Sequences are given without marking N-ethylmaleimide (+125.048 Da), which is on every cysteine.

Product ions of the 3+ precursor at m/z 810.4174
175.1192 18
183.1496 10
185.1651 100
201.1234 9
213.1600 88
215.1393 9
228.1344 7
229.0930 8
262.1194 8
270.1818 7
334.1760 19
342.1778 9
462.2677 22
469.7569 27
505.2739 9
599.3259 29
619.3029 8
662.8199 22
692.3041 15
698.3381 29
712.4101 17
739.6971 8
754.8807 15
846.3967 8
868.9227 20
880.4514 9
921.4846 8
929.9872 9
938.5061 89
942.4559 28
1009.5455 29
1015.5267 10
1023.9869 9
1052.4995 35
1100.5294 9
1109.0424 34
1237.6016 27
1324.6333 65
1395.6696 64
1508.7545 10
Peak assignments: y(1) at 175.1192; y(4) at 462.2677; y(5) at 599.3259; y(6) at 712.4101; y(8) at 938.5061; y(8)^2 at 469.7569; y(9) at 1009.5455; y(9)^2 at 505.2739; y(10) at 1237.6016; y(10)^2 at 619.3029; y(11) at 1324.6333; y(11)^2 at 662.8199; y(12) at 1395.6696; y(12)^2 at 698.3381; y(13) at 1508.7545; y(13)^2 at 754.8807; y(15)^2 at 868.9227; y(16)^2 at 942.4559; y(17)^2 at 1023.9869; y(18)^2 at 1052.4995; y(19)^2 at 1109.0424; y(19)^3 at 739.6971; b(2) at 213.1600; b(8) at 921.4846; y(19)-NH3^2 at 1100.5294; a(2) at 185.1651; int. SI at 201.1234; int. NL at 228.1344; int. NN at 229.0930; int. FN at 262.1194; int. VLG at 270.1818; int. LGY at 334.1760; int. NNL at 342.1778
Proposed peptides:
1. LVLGYFNNLASCAPELHSSIR [confident]
PTMs: only the fixed ones | Matched intensity: 93% | Backbone bonds with an ion: 15 of 20 | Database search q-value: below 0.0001 | Protein's organism: Drosophila melanogaster | Precursor neutral mass: 2428.230 Da | Order not fixed by the main ion series: L1-V2, P14-E15, S18-I20

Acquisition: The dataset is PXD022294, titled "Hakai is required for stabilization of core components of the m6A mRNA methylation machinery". The specimen is from Drosophila melanogaster. Sample conditions: strain: S2R+; material: cells; genotype: control knockdown (lacZ dsRNA). Enzyme: trypsin. Acquired on Q Exactive Plus with HCD.